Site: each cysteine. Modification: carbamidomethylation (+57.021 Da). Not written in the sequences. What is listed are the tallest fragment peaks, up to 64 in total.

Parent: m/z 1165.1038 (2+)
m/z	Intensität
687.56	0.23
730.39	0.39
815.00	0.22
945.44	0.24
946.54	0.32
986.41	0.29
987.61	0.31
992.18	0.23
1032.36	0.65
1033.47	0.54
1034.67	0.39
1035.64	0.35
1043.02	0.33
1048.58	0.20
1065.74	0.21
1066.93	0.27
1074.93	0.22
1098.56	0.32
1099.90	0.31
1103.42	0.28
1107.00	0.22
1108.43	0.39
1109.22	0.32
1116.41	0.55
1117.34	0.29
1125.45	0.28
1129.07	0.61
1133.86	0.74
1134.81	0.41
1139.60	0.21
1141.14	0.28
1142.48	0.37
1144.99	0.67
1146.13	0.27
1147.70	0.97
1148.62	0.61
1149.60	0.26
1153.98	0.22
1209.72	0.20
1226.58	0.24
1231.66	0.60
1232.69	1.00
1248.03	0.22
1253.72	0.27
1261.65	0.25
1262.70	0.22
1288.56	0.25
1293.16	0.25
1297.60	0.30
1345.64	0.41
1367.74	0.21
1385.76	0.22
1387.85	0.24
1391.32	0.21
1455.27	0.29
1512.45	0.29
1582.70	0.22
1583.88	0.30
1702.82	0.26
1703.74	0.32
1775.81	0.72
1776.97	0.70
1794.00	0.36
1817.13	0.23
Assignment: SLLSLLDENIAGASSQGQAEAVR
Est. probability: 0.90
Other candidates: none found
Modified residues: none
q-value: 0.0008
Source protein: Uncharacterized protein (KP509_06G009400, A0A8T2UK83)
Location: 209-231
Species: Ceratopteris richardii
Neutral mass: 2328.193 Da
Order taken from the database: S1-L6, D7-I10, A11-G12, S15-Q16, G17-R23
Fragment ions: y_7 (730.39), y_9 (945.44), y_10 (1032.36), y_10+i (1033.47), b_10 (1098.56), y_11 (1103.42), b_12-17 (1209.72), b_12 (1226.58), y_13 (1231.66), b_13 (1297.60), b_14-17 (1367.74), b_16-17 (1582.70), y_17 (1702.82), y_17+i (1703.74)

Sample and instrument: The sample is from Ceratopteris richardii. The sample: run type: fraction series; material: frond extract; extract: native extract, size exclusion chromatography. Enzymatic digestion was performed using trypsin. Spectra were acquired on Orbitrap Fusion. Fragment masses are of low resolution, good to about 0.5 m/z.